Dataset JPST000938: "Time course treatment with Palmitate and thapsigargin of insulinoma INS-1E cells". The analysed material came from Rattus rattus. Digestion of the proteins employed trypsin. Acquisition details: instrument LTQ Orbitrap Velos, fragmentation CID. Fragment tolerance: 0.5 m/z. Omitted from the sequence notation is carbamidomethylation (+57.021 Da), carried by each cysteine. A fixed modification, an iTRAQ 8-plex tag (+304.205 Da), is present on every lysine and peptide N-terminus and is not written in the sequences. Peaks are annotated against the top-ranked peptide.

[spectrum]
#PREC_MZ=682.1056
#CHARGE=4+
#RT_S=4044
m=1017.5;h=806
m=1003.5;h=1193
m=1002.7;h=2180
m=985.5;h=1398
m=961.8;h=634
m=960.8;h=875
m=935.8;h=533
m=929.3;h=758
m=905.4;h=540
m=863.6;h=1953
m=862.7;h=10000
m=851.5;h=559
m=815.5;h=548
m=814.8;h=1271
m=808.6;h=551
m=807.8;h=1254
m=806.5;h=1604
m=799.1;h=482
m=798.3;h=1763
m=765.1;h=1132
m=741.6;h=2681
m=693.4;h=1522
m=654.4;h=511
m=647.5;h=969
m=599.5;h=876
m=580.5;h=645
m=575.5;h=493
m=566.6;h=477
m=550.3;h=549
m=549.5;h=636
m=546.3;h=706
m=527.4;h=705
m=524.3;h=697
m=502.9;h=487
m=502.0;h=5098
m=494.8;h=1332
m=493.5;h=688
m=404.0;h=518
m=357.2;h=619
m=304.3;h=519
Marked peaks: 304.3 [y2], 546.3 [y4], 693.4 [y5], 806.5 [y6], 404.0 [y6++], 905.4 [y7], 1002.7 [y8], 502.0 [y8++], 765.1 [y12++], 814.8 [y13++], 985.5 [b6], 599.5 [b8++], 798.3 [b11++], 862.7 [b12++], 960.8 [b14++], 1017.5 [b15++], 741.6 [b10++ or b4], 1003.5 [y8 13C]
Hits:
- GESYEDLVQRLEPVIM(+15.99)ELER (confidence 0.99)
Mass error: -0.5 ppm
Backbone bonds with an ion: 10 of 19
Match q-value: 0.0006
Measured neutral mass: 2724.393 Da
Order not shown by the fragments: G1-D6, Q9-L11, E17-L18, E19-R20